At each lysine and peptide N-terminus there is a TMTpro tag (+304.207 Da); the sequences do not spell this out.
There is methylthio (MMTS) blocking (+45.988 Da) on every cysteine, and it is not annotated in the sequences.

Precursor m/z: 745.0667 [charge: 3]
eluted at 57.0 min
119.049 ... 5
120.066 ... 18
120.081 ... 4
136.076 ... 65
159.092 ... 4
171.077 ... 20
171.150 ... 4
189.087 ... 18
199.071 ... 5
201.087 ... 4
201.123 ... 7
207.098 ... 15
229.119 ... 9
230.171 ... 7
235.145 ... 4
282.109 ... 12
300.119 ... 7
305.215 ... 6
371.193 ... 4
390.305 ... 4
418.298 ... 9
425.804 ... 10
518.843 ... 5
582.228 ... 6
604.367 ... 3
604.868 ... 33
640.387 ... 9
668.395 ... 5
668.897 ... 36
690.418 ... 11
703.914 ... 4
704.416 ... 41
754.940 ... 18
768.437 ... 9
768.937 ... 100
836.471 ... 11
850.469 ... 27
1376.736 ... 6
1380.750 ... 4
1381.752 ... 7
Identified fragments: 120.066 y1 | 136.076 Y immonium | 159.092 W immonium | 189.087 y2-H2O | 201.087 int. AE | 201.123 int. VE-CO | 207.098 y2 | 229.119 int. VE | 305.215 whole tag | 390.305 a1 | 418.298 b1 | 425.804 b2++ | 518.843 b3++ | 604.868 b5++ | 640.387 b6++ | 668.897 b7++ | 704.416 b8++ | 768.937 b9++ | 850.469 b10++
Putative peptide: IKWGDAGAEYVVEST
Match confidence: 0.99
Mods: only the fixed ones; Molecular formula: C89[13C]14H159N19[15N]4O31; Calculated mass: 2232.1923 Da; Mass error: -6.3 ppm; Intensity explained: 73%; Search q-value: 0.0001; Protein match: Glyceraldehyde-3-phosphate dehydrogenase (GAPDH, P04406); Position in protein: 85-99; Termini: one end was not made by the enzyme; Residues the ladder does not order: G4-D5, V11-E13

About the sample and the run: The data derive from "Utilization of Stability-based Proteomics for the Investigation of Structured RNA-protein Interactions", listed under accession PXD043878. The sample analysed here came from Homo sapiens. Recorded for this sample: strain: LNCaP; material: nuclear lysate. Protease for the digest: trypsin. Instrument and fragmentation method: Orbitrap Exploris 480, HCD.